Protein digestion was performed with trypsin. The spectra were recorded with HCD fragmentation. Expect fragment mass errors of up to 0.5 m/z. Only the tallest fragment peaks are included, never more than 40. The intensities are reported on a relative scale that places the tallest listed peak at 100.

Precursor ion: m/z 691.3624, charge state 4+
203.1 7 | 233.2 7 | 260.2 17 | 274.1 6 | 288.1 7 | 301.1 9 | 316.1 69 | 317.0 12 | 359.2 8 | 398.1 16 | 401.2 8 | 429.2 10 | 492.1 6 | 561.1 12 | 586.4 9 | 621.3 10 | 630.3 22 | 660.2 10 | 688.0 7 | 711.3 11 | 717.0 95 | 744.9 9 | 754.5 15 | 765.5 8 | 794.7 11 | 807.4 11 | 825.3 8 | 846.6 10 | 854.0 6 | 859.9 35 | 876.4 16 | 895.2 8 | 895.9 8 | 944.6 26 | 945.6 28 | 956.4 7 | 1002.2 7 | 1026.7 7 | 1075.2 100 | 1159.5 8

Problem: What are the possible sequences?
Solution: SVSDLIPYHYVTTDINHWYVVIK (prob. 0.99)

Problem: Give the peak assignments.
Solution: 260.2 (y2); 359.2 (y3); 621.3 (y5); 807.4 (y6); 586.4 (y9^2); 744.9 (y12^2); 794.7 (y13^2); 876.4 (y14^2); 630.3 (y15^3); 717.0 (y17^3); 754.5 (y18^3); 859.9 (y21^3); 274.1 (b3); 944.6 (y7 or y15^2)

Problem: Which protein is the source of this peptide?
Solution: Rap phosphatase (rapP, R9RWQ9), residues 2 to 24.

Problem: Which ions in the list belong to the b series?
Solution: b3.

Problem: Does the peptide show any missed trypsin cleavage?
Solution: None were missed.